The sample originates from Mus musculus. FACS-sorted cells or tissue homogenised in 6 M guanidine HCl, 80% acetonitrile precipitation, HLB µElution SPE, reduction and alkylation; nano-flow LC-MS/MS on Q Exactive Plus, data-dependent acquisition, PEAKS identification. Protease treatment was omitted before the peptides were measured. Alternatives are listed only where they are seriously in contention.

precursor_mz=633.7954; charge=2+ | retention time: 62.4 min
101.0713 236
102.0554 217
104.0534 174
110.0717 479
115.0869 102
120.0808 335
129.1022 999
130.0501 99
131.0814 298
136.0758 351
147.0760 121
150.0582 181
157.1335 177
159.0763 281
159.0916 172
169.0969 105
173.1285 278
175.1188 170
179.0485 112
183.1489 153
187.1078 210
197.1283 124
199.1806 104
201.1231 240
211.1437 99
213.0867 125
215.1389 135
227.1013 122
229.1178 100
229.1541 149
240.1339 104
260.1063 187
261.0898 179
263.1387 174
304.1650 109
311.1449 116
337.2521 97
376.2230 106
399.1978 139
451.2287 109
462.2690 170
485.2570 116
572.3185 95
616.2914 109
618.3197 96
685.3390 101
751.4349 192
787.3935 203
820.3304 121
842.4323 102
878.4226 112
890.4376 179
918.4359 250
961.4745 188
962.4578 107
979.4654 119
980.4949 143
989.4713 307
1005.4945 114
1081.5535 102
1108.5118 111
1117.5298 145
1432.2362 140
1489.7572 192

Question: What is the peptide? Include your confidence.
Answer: SAETLREMAQM, probability 0.99

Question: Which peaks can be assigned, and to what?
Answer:
b9+ 989.47
a2+ 131.08
b2+ 159.08
b8+ 918.44
immonium Q 101.07
immonium E 102.06
b7+ 787.39
a9+ 961.47
y2-H2O+ 260.11
y1+ 150.06
a8+ 890.44
y2-NH3+ 261.09
immonium M 104.05
b10+ 1117.53
y8+ 979.47
y7+ 878.42
y9+ 1108.51

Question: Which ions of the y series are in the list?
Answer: y1, y7, y8 and y9.